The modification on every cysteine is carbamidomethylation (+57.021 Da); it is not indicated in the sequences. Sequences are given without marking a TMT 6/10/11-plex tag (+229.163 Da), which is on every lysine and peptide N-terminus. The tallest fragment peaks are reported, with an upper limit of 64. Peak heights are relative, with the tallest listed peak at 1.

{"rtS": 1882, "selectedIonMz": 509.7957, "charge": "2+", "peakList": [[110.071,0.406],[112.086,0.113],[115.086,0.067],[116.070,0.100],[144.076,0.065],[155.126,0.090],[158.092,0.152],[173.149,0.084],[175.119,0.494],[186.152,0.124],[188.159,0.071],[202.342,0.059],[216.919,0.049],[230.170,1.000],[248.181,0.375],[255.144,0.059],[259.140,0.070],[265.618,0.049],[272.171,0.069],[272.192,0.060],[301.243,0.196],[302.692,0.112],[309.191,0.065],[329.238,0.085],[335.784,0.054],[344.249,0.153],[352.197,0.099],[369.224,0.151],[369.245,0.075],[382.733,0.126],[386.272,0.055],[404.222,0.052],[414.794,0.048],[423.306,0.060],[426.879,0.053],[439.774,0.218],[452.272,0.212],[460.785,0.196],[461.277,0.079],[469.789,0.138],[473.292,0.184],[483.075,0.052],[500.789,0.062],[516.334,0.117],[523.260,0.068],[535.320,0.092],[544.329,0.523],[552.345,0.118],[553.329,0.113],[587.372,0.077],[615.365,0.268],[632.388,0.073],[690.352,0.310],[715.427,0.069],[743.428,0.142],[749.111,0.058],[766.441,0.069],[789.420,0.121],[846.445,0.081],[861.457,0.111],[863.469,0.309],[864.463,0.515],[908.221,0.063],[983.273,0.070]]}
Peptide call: VGSAAQTR (firm)
Explained intensity: 41%; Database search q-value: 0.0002; Precursor neutral mass: 1017.577 Da; Stretches of unproven order: G2-S3
Peak assignments: y1 +R = 175.12 | y3 +QT = 404.22 | y7 = 690.35 | b1 +V = 329.24 | b3 +GS = 473.29 | b4 +A = 544.33 | b5 +A = 615.37 | b6 +Q = 743.43 | y1-NH3 = 158.09 | y2-NH3 = 259.14 | a1 = 301.24 | a4 = 516.33 | a5 = 587.37 | a6 = 715.43 | prec-H2O 2+ = 500.79 | imm R-NH3 = 112.09 | intact tag = 230.17

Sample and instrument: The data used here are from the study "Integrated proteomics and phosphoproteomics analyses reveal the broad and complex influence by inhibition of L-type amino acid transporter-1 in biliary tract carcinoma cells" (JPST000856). Species of origin: Homo sapiens. Experimental condition: strain: HuCCT1; material: biliary tract cancer cells; extract: IMAC phosphopeptide enrichment. The proteins underwent trypsin digestion. The spectra were recorded on Q Exactive.